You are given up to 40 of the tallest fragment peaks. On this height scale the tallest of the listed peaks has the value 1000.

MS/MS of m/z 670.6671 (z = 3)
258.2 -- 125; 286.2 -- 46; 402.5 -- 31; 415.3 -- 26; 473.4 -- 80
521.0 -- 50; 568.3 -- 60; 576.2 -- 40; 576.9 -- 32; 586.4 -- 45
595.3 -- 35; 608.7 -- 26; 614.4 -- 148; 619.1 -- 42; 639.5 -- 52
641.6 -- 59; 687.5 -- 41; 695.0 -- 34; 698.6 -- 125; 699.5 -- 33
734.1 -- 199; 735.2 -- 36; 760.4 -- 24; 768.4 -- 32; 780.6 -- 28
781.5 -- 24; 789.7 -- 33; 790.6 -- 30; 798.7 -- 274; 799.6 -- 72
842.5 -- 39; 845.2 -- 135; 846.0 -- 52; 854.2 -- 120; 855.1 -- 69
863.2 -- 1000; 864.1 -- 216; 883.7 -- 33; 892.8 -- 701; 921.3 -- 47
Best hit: [+57.0215]-DLEEANIQHESTLANLR
Conf.: less likely
Other possibilities: D[+57.0215]LEEANIQHESTLANLR - less likely
Same sequence; the site is what is uncertain.
Fragment ions for the first candidate:
258.2 -- 125 [a2]; 286.2 -- 46 [b2]; 402.5 -- 31 [unassigned]; 415.3 -- 26 [b3]; 473.4 -- 80 [y4]
521.0 -- 50 [y9++]; 568.3 -- 60 [unassigned]; 576.2 -- 40 [unassigned]; 576.9 -- 32 [unassigned]; 586.4 -- 45 [y5]
595.3 -- 35 [unassigned]; 608.7 -- 26 [unassigned]; 614.4 -- 148 [unassigned]; 619.1 -- 42 [b10++]; 639.5 -- 52 [unassigned]
641.6 -- 59 [y11++]; 687.5 -- 41 [y6]; 695.0 -- 34 [unassigned]; 698.6 -- 125 [y12++]; 699.5 -- 33 [unassigned]
734.1 -- 199 [y13++]; 735.2 -- 36 [unassigned]; 760.4 -- 24 [unassigned]; 768.4 -- 32 [unassigned]; 780.6 -- 28 [unassigned]
781.5 -- 24 [unassigned]; 789.7 -- 33 [unassigned]; 790.6 -- 30 [unassigned]; 798.7 -- 274 [y14++]; 799.6 -- 72 [unassigned]
842.5 -- 39 [b7]; 845.2 -- 135 [unassigned]; 846.0 -- 52 [unassigned]; 854.2 -- 120 [y15-H2O++]; 855.1 -- 69 [unassigned]
863.2 -- 1000 [y15++]; 864.1 -- 216 [unassigned]; 883.7 -- 33 [unassigned]; 892.8 -- 701 [unassigned]; 921.3 -- 47 [unassigned]

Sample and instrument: The sample was prepared from Drosophila melanogaster. Experimental condition: material: brain (adult neurons); genotype: elavGS-driven polyPR (90-100 repeats) with GSTAP tag; treatment: bait: polyPR; extract: tandem affinity purification (GSTAP). Digestion of the proteins employed trypsin. For these measurements the instrument was LTQ Orbitrap Velos and fragmentation was done by CID. Fragment m/z values are accurate only to about 0.5.